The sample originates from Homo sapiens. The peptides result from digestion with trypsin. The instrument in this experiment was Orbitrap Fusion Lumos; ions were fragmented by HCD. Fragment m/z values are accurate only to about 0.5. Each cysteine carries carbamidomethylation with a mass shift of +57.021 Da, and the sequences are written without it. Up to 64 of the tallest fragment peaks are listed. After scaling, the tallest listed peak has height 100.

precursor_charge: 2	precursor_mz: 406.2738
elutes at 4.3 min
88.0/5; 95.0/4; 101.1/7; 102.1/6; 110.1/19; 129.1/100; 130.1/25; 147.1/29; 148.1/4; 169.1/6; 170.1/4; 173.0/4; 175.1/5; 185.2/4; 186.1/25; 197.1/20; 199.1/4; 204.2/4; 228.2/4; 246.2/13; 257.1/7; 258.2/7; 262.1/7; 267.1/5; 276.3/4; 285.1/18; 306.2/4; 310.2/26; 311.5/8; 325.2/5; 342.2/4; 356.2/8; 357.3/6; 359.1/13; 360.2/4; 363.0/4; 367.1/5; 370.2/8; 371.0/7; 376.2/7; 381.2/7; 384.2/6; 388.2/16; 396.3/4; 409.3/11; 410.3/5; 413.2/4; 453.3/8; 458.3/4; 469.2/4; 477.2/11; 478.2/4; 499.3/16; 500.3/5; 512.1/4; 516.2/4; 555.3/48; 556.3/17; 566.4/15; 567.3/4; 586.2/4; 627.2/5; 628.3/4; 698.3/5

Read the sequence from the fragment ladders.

The precursor m/z of 406.2738 at charge 2+ translates to a neutral mass of 810.533 Da.

The y ions, taken from the C-terminus, build up from water plus a proton (19.018):
y1 147.1: +128.1 = K/Q
y2 246.2: +99.1 = V
y3 359.1: +112.9 = L/I
y4 458.3: +99.2 = V
y5 555.3: +97.0 = P
From the final y ion to the whole peptide (MH+): 256.2 = possibly K/Q + K/Q

Reading the b ions from the N-terminus, with a proton (1.007) as the start:
b? 257.1: +256.1 = possibly K/Q + K/Q
b? 453.3: +196.2 = a gap that fits P + V (order open)
b? 566.4: +113.1 = L/I
(MH+ - H2O) less the final b ion: 227.1 = a gap that fits A + R, or K/Q + V, or L/I + N (order open)

Reading, N- to C-terminus: (256.1 Da)PVLV(K/Q) (unresolved stretches are given as masses). Each L may be isoleucine.

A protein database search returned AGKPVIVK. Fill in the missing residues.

256.1 = AGK (calculated 256.154)
The whole peptide comes to 810.533 Da, against 810.533 measured.

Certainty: 99%
Explained peaks: 101.1 a2; 129.1 b2 or y1-H2O; 147.1 y1; 228.2 y2-H2O; 246.2 y2; 257.1 b3; 359.1 y3; 360.2 y3 isotope; 453.3 b5; 458.3 y4; 555.3 y5; 556.3 y5 isotope; 566.4 b6; 567.3 b6 isotope